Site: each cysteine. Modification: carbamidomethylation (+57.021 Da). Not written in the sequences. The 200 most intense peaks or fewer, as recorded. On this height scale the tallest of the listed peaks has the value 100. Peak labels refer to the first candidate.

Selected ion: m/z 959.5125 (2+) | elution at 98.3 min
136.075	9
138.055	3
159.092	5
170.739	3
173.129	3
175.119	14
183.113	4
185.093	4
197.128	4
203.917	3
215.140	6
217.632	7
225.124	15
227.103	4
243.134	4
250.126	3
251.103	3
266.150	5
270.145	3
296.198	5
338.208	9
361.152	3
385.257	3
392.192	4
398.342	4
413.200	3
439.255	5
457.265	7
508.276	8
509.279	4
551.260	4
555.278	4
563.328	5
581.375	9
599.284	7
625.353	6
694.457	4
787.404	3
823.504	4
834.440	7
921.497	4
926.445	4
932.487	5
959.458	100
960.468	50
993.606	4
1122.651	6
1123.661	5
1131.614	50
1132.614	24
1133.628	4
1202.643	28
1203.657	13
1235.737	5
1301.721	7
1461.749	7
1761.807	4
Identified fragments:
1131.614 → y10
1202.643 → y11
1132.614 → y10 isotope
225.124 → b2-H2O
175.119 → y1
1203.657 → y11 isotope
338.208 → b3-H2O
599.284 → b5-H2O
834.440 → y7
457.265 → b4
1461.749 → y13
1301.721 → y12
215.140 → a2
439.255 → b4-H2O
563.328 → y4
243.134 → b2
921.497 → y8
361.152 → internal TCV
787.404 → b7
Candidate: [+42.0106]-VTLTCVAPLSGVDFQLR, 0.80

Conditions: The biological source of the sample is Homo sapiens. Human fingertip amputations were treated with a silicone finger cap with a reservoir from which wound fluid was collected at regular intervals during regeneration. Wound fluid proteomes were profiled by gel-based LC-MS/MS to characterize four clinically defined regeneration phases (coagulation, hypergranulation, proliferation, epithelialization). Each wound fluid sample was separated on a gel and cut into several regions that were measured separately. Conditions of this sample: material: wound fluid; clinical group: fingertip amputation wound; treatment: silicone finger cap. The sample was digested using trypsin. The mass spectrometer used for acquisition was Q Exactive HF.